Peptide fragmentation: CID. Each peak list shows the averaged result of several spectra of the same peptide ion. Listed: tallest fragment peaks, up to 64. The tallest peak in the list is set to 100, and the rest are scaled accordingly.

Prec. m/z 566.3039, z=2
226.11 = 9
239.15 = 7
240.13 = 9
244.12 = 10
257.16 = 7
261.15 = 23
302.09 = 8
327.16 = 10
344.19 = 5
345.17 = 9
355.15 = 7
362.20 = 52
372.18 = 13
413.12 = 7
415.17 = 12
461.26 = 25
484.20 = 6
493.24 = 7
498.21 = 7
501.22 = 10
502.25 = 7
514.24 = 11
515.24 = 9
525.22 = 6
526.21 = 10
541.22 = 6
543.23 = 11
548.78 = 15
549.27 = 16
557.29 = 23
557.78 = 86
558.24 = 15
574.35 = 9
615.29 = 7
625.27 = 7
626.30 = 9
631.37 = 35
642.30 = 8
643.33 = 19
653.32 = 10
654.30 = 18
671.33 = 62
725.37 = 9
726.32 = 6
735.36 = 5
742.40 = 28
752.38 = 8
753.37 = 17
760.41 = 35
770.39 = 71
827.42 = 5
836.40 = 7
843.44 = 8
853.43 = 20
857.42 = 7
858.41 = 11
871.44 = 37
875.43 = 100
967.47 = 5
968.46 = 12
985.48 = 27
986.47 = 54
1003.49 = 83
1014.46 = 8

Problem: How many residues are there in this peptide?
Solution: A total of 10 residues.

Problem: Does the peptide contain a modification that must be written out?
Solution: No modifications to list.

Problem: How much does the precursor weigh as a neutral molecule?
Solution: 1130.593 Da; that is (m/z − 1.00728) times 2.

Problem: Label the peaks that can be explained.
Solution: 261.15 = y2 +NK | 362.20 = y3 +T | 461.26 = y4 +V | 574.35 = y5 +L | 631.37 = y6 +G | 760.41 = y7 +E | 875.43 = y8 +D | 1003.49 = y9 +Q | 502.25 = y9^2+ | 257.16 = b2 +KQ | 372.18 = b3 +D | 501.22 = b4 +E | 558.24 = b5 +G | 671.33 = b6 +L | 770.39 = b7 +V | 871.44 = b8 +T | 985.48 = b9 +N | 493.24 = b9^2+ | 244.12 = y2-NH3 | 345.17 = y3-NH3 | 742.40 = y7-H2O | 857.42 = y8-H2O | 858.41 = y8-NH3 | 986.47 = y9-NH3 | 239.15 = b2-H2O | 240.13 = b2-NH3 | 355.15 = b3-NH3 | 484.20 = b4-NH3 | 541.22 = b5-NH3 | 653.32 = b6-H2O | 654.30 = b6-NH3 | 327.16 = b6-H2O^2+ | 752.38 = b7-H2O | 753.37 = b7-NH3 | 853.43 = b8-H2O | 967.47 = b9-H2O | 968.46 = b9-NH3 | 344.19 = a3 | 643.33 = a6 | 843.44 = a8 | 557.29 = p-H2O^2+ | 557.78 = p-NH3^2+ | 302.09 = int(DEG) | 415.17 = int(DEGL)

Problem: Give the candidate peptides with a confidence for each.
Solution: KQDEGLVTNK
Match probability: 0.99
Other contenders: none

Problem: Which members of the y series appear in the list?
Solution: y2, y3, y4, y5, y6, y7, y8 and y9.

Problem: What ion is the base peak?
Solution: Identity of m/z 875.43: y8 - the last 8 residues (DEGLVTNK), charge 1+.